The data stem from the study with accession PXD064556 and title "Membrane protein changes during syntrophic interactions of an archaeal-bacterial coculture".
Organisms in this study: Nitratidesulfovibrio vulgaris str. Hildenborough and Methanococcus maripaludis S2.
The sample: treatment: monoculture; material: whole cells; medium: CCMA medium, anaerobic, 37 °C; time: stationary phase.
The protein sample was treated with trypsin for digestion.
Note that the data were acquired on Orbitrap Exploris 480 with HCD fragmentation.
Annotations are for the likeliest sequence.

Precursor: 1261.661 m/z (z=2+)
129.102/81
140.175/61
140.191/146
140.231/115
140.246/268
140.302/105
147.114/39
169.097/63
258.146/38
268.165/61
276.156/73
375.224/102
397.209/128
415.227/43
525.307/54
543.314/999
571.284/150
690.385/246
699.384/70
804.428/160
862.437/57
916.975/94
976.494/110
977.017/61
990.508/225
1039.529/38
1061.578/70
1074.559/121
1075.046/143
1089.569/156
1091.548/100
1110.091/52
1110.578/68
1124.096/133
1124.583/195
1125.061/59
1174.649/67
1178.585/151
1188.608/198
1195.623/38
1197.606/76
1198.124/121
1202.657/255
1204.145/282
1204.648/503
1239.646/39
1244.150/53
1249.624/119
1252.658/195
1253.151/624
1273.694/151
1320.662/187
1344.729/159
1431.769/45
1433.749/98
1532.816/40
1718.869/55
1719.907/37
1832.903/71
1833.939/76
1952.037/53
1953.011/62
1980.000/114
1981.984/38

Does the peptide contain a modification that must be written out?
Negative.

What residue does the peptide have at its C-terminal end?
It is lysine (K).

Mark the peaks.
147.114 (y1) | 276.156 (y2) | 375.224 (y3) | 543.314 (y5) | 690.385 (y6) | 804.428 (y7) | 990.508 (y8) | 1091.548 (y9) | 1178.585 (y10) | 1249.624 (y11) | 1320.662 (y12) | 1433.749 (y13) | 1952.037 (y17) | 1204.145 (y21++) | 571.284 (b5) | 699.384 (b6) | 862.437 (b7) | 976.494 (b8) | 1089.569 (b9) | 1202.657 (b10) | 1273.694 (b11) | 1344.729 (b12) | 1431.769 (b13) | 1532.816 (b14) | 1718.869 (b15) | 916.975 (b16++) | 1980.000 (b17) | 1074.559 (b19++) | 1124.096 (b20++) | 1188.608 (b21++) | 129.102 (y1-H2O) | 258.146 (y2-H2O) | 525.307 (y5-H2O) | 1195.623 (y21-NH3++) | 1061.578 (a9) | 1252.658 (precursor-H2O++) | 1253.151 (precursor-NH3++) | 169.097 (int. PA) | 268.165 (int. PAV) | 397.209 (int. PAVE) | 1204.648 (y21++ isotope)

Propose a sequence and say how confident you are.
DGRIEKYNIIAASTWNFPAVEK 99%

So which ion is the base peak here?
It is y5 at m/z 543.314: the last 5 residues (PAVEK), charge 1+.

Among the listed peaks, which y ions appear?
y1, y2, y3, y5, y6, y7, y8, y9, y10, y11, y12, y13, y17 and y21.